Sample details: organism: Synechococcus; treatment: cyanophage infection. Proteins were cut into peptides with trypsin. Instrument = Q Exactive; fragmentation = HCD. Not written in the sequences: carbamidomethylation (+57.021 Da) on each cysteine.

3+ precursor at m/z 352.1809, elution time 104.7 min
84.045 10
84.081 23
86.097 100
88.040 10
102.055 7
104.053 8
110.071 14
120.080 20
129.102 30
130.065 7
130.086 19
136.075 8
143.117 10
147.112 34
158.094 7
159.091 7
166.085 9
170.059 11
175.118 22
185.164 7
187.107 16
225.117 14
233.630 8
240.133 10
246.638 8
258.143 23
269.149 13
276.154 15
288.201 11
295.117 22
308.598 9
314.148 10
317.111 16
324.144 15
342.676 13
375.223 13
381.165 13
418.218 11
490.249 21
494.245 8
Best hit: WHGLADVEK
Confidence in the match: 0.99
Chemical formula: C48H71N13O14
Precursor error: -3.3 ppm
Intensity explained: 57%
Bond coverage: 7 of 8
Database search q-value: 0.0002
Precursor neutral mass: 1053.521 Da
Order not fixed by the main ion series: W1-H2
Annotation: y1 147.112, y2 276.154, y3 375.223, y4 490.249, b2 324.144, b3 381.165, b4 494.245, y1-H2O 129.102, y1-NH3 130.086, y2-H2O 258.143, immonium E-H2O 84.045, immonium K-NH3 84.081, immonium L/I 86.097, immonium D 88.040, immonium E 102.055, immonium H 110.071, immonium W 159.091